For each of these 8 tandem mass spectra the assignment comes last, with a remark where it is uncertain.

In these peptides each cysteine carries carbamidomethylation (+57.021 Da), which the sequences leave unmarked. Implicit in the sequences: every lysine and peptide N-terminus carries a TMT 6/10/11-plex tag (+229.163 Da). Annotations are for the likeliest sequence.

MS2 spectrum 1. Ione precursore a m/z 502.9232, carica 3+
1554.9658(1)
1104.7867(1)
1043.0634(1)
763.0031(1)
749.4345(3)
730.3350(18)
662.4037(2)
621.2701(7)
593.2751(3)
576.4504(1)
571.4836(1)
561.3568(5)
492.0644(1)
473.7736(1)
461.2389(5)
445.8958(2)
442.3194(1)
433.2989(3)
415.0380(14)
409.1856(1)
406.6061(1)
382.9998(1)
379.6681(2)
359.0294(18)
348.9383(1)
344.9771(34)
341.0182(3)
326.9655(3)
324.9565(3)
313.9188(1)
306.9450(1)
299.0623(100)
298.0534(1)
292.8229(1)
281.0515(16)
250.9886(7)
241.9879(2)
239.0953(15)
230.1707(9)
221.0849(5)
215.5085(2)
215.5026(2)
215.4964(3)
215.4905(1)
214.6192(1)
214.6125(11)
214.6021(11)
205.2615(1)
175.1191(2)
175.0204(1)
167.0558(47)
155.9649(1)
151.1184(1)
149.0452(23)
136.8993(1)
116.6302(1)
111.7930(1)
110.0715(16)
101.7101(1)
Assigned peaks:
433.2989	y2 +GK
561.3568	y4 +GA
662.4037	y5 +T
749.4345	y6 +S
461.2389	b2 +AC
621.2701	b3 +C
379.6681	b4^2+ +H
593.2751	a3
110.0715	Imm-H
230.1707	cleaved tag
Match: ACCHSTGAGK (confidence 0.90)
Elemental formula: C55[13C]8H105N17[15N]2O19S2; Backbone bonds with an ion: 6 of 9

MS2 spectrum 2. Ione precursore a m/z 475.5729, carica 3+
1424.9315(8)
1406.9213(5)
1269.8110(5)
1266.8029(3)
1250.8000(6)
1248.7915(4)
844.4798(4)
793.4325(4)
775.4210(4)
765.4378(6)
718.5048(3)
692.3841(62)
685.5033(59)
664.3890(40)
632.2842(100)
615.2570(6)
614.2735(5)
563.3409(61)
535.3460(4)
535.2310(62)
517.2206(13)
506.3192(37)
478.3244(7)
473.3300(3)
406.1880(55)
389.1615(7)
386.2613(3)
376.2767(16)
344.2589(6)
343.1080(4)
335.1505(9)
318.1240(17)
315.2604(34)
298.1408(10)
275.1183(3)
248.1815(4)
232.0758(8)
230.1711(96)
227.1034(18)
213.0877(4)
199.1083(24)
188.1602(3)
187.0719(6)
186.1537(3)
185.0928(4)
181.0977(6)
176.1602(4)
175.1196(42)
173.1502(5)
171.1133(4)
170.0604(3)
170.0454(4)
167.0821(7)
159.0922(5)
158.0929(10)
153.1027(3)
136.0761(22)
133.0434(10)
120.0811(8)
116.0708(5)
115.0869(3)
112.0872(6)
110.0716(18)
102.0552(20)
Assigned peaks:
175.1196	y1 +R
335.1505	y2 +C
406.1880	y3 +A
535.2310	y4 +E
632.2842	y5 +P
506.3192	b2 +IY
563.3409	b3 +G
692.3841	b4 +E
793.4325	b5 +T
158.0929	y1-NH3
318.1240	y2-NH3
389.1615	y3-NH3
517.2206	y4-H2O
614.2735	y5-H2O
615.2570	y5-NH3
775.4210	b5-H2O
315.2604	a1
478.3244	a2
535.3460	a3
664.3890	a4
765.4378	a5
171.1133	internal TP-CO
181.0977	internal TP-H2O
187.0719	internal GE
199.1083	internal TP
227.1034	internal PE
232.0758	internal AC
298.1408	internal PEA
102.0552	Imm-E
112.0872	Imm-R-NH3
133.0434	Imm-C(cam)
136.0761	Imm-Y
230.1711	cleaved tag
Match: IYGETPEACR (confidence 0.99)
Elemental formula: C58[13C]4H98N15[15N]O20S; Backbone bonds with an ion: 8 of 9

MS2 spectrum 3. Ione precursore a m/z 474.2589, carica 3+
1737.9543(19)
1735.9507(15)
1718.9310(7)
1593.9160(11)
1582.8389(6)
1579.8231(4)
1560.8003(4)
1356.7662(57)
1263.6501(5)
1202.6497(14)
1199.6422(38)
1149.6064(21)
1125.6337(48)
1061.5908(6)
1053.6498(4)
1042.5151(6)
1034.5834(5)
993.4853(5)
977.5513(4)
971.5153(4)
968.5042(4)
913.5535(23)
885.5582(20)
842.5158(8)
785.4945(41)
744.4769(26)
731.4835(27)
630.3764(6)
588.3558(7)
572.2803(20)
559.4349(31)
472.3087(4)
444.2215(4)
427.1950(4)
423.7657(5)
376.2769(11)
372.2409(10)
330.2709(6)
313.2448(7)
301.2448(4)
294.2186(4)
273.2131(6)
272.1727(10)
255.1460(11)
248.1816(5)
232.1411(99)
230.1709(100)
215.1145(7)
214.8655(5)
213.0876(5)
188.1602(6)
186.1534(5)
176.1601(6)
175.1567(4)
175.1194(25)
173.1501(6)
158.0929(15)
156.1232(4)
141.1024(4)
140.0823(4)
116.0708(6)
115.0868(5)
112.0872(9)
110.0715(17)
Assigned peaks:
175.1194	y1 +R
232.1411	y2 +G
444.2215	y4 +PD
572.2803	y6 +GA
294.2186	b1^2+ +K
977.5513	b5
158.0929	y1-NH3
215.1145	y2-NH3
427.1950	y4-NH3
785.4945	b3-CH4SO
842.5158	b4-CH4SO
913.5535	b5-CH4SO
1125.6337	b7-CH4SO
559.4349	a1
112.0872	Imm-R-NH3
230.1709	cleaved tag
Match: KM(+15.99)DGAPDGR (confidence 0.99)
Elemental formula: C53[13C]8H103N15[15N]2O19S; Backbone bonds with an ion: 5 of 8

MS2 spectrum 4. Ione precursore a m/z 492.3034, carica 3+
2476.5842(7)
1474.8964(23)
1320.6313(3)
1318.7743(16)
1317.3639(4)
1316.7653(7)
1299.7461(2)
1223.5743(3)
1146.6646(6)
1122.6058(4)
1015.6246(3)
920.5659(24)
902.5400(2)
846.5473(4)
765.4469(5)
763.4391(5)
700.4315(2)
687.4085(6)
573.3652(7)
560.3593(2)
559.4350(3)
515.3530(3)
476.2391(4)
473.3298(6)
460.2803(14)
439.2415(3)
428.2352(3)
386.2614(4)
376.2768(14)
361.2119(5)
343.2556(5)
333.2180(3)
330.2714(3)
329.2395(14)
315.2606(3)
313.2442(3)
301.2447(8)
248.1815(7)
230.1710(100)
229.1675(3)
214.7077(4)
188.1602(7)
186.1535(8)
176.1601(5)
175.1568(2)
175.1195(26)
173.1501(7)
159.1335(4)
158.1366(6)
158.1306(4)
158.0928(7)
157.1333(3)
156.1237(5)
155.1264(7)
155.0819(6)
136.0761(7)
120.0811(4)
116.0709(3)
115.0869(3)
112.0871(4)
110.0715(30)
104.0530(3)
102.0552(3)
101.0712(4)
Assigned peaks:
175.1195	y1 +R
902.5400	y6
1015.6246	y7 +L
1146.6646	y8 +M
329.2395	b1 +V
460.2803	b2 +M
573.3652	b3 +L
687.4085	b4 +N
158.0928	y1-NH3
515.3530	y2-NH3
700.4315	y4-NH3
301.2447	a1
1474.8964	parent
101.0712	Imm-Q
104.0530	Imm-M
112.0871	Imm-R-NH3
230.1710	cleaved tag
Match: VMLNAGQKR (confidence 0.99)
Elemental formula: C58[13C]8H117N17[15N]2O16S; Backbone bonds with an ion: 5 of 8

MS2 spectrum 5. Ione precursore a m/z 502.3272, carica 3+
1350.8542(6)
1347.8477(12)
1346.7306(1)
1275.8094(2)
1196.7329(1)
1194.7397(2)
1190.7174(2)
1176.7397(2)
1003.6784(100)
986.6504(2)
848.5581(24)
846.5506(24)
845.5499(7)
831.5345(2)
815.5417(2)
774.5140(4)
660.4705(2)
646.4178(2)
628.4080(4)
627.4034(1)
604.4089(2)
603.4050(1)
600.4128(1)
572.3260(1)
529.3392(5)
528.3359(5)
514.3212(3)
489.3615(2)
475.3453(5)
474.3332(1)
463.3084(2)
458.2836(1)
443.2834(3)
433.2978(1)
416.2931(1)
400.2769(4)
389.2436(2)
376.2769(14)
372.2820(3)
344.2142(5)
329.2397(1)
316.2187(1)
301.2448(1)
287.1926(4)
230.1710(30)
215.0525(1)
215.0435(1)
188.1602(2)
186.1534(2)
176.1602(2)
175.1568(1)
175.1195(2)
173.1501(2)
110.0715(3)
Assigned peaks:
376.2769	y1 +K
475.3453	y2 +V
1176.7397	y6
329.2397	b1 +V
458.2836	b2 +E
815.5417	b3 +K
301.2448	a1
230.1710	cleaved tag
Match: VEKNTVK (confidence 0.70)

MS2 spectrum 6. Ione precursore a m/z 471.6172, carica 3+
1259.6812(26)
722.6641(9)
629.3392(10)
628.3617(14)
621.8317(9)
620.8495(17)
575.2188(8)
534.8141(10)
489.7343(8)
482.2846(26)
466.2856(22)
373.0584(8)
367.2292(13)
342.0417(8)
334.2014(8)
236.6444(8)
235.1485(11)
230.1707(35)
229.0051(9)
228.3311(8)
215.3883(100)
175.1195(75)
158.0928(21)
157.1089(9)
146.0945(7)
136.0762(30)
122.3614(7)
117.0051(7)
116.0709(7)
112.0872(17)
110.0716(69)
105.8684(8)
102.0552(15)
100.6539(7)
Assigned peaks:
175.1195	y1 +R
482.2846	y4 +HVA
466.2856	b4^2+
534.8141	b5^2+ +H
157.1089	y1-H2O
158.0928	y1-NH3
110.0716	Imm-H
112.0872	Imm-R-NH3
230.1707	cleaved tag
Match: QKTDHVAR (confidence 0.90)
Elemental formula: C55[13C]8H107N17[15N]2O17; Backbone bonds with an ion: 3 of 7

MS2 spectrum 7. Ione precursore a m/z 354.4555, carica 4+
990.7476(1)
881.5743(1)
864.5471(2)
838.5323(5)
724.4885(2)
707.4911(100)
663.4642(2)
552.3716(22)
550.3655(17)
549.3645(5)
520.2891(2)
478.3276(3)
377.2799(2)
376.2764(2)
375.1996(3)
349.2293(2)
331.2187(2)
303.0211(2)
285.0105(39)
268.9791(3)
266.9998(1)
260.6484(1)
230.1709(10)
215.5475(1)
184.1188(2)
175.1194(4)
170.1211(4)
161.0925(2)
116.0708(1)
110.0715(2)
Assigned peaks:
175.1194	y1 +R
375.1996	y3 +AE
184.1188	b1^2+ +H
724.4885	b2 +K
838.5323	b3 +N
110.0715	Imm-H
230.1709	cleaved tag
Match: HKNAMAER (confidence 0.90)
Elemental formula: C54[13C]8H105N17[15N]2O16S; Backbone bonds with an ion: 5 of 7

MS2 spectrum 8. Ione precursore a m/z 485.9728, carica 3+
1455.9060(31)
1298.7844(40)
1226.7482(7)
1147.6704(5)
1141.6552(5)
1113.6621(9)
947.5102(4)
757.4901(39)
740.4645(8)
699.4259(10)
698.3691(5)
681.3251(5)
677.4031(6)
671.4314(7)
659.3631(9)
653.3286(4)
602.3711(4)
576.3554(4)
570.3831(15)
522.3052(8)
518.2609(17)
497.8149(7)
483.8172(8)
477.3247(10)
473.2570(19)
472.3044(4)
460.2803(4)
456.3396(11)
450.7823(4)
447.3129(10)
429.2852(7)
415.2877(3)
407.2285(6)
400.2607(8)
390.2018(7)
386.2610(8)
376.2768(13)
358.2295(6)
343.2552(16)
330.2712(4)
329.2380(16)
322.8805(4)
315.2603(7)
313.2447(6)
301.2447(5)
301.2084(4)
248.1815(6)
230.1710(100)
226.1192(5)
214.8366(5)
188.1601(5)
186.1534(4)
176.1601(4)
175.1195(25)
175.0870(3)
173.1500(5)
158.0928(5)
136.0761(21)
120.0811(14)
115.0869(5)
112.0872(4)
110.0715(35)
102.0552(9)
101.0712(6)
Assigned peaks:
175.1195	y1 +R
757.4901	y4 +PQK
1113.6621	y7 +LNE
343.2552	b1 +L
456.3396	b2 +L
570.3831	b3 +N
699.4259	b4 +E
158.0928	y1-NH3
740.4645	y4-NH3
315.2603	a1
671.4314	a4
1455.9060	parent
101.0712	Imm-Q
102.0552	Imm-E
112.0872	Imm-R-NH3
230.1710	cleaved tag
Match: LLNEPQKR (confidence 0.98)
Elemental formula: C59[13C]8H116N16[15N]2O17; Backbone bonds with an ion: 5 of 7

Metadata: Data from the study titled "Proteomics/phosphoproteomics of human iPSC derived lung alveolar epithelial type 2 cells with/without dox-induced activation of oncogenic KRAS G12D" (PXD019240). Source organism: Homo sapiens. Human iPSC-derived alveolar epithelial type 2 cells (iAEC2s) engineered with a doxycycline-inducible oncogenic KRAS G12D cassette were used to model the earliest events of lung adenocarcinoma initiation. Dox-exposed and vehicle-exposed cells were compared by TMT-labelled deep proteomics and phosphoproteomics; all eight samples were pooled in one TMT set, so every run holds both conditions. The protein sample was treated with trypsin for digestion. Acquisition was done on Q Exactive HF-X. The peak lists were processed by MaxQuant, which moves fragments of known charge to their 1+ m/z.